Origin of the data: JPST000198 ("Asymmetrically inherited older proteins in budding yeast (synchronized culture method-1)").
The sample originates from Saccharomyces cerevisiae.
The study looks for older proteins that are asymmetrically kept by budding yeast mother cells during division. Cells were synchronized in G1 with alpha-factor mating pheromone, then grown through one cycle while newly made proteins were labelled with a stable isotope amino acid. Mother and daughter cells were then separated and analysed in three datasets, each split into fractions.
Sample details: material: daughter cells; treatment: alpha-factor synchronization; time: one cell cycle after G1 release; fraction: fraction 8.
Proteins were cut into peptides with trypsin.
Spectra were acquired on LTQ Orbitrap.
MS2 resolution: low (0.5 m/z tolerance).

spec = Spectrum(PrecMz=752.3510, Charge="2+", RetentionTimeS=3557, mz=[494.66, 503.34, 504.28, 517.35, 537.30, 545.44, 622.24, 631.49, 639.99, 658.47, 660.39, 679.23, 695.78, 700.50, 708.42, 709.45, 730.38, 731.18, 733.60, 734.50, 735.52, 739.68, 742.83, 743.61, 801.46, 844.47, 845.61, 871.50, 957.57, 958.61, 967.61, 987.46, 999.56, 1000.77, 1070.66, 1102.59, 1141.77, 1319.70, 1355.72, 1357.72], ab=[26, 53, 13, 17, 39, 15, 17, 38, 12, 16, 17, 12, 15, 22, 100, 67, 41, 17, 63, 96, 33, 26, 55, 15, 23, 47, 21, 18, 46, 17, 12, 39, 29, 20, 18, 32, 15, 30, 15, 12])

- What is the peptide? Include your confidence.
  IAGC(cam)DWTYYVQK (0.99)

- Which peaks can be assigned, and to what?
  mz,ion
494.66,y7^2+
517.35,b5
537.30,y4
660.39,y10^2+
695.78,y11^2+
700.50,y5
801.46,y6
967.61,b8
987.46,y7
1102.59,y8
1319.70,y10
1357.72,b11

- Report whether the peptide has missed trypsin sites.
  It has none.

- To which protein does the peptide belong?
  Fork head protein homolog 1 (FKH1, P40466), residues 62 to 73.

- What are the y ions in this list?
  y4, y5, y6, y7, y8, y10 and y11.